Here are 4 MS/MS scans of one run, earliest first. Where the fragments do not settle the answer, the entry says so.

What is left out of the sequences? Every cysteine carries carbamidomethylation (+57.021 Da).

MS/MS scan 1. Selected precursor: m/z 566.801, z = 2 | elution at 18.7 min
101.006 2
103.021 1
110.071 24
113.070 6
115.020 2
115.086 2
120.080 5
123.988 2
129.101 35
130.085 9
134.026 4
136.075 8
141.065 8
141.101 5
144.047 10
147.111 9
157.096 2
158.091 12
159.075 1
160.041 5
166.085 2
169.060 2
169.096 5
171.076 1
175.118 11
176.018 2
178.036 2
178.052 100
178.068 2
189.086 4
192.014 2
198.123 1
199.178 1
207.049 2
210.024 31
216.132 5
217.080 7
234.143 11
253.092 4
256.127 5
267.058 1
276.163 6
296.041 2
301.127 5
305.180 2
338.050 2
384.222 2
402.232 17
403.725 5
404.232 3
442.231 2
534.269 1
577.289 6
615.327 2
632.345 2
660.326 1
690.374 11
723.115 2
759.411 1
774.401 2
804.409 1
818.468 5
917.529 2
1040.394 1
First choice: no peptide assigned
Measured neutral mass: 1131.587 Da

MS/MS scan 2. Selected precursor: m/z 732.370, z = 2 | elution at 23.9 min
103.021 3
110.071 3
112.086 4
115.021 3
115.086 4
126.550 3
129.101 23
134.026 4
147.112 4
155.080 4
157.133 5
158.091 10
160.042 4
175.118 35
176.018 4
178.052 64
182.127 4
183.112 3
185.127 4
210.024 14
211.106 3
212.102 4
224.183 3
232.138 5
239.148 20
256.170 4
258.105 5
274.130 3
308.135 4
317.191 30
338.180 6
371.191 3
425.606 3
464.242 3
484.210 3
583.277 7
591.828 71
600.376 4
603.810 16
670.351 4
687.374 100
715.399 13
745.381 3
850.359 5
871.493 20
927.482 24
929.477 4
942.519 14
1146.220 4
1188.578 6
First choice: no peptide assigned
Measured neutral mass: 1462.725 Da

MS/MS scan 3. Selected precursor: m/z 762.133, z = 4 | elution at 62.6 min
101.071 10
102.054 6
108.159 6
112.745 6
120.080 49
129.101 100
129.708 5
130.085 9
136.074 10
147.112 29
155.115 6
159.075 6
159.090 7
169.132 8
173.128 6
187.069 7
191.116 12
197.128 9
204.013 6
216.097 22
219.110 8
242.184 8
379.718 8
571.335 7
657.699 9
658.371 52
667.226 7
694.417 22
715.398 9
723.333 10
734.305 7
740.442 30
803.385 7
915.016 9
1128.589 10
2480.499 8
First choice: no peptide assigned
Measured neutral mass: 3044.503 Da

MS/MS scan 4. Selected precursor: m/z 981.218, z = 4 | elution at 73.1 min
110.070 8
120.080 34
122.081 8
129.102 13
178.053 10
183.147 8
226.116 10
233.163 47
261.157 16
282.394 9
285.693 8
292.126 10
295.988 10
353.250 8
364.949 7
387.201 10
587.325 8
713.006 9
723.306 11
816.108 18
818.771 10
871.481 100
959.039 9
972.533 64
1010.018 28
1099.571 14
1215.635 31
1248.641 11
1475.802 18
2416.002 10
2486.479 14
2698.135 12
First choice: no peptide assigned
Measured neutral mass: 3920.843 Da

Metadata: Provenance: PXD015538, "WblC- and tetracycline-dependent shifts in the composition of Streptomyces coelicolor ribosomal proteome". The sample was prepared from Streptomyces coelicolor A3(2). The protease here was trypsin. Instrument: Q Exactive (fragmentation by HCD).